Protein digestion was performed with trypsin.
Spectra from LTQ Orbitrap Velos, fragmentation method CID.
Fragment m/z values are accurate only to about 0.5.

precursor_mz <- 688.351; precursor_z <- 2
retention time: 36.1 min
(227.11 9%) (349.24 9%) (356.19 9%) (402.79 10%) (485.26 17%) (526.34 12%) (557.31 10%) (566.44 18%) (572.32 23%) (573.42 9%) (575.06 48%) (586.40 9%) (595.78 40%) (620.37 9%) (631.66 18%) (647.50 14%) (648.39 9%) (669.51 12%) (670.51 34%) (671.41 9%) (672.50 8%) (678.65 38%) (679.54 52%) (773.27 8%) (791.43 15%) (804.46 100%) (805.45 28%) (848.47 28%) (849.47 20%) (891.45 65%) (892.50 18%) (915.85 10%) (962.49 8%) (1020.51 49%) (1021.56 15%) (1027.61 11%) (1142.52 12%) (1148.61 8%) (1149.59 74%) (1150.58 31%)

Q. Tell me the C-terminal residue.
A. It is lysine (K).

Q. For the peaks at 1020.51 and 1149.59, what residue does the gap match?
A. The spacing comes out at 129.08. That corresponds to glutamate (E), residue mass 129.04.

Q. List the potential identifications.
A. LLEESPSSALDSK (very high, 99%)

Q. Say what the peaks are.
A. b2 (227.11); y3 (349.24); b3 (356.19); y8²⁺ (402.79); b4 (485.26); y11-H2O²⁺ (566.44); b5 (572.32); b5 iso1 (573.42); y6 (620.37); b6 (669.51); precursor-H2O²⁺ (679.54); y8 (804.46); y8 iso1 (805.45); y9 (891.45); y9 iso1 (892.50); y10 (1020.51); y10 iso1 (1021.56); b10 (1027.61); b11 (1142.52); y11 (1149.59); y11 iso1 (1150.58)

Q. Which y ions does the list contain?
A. y3, y6, y8, y9, y10 and y11.

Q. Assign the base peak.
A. It is y8 at m/z 804.46: the last 8 residues (PSSALDSK), charge 1+.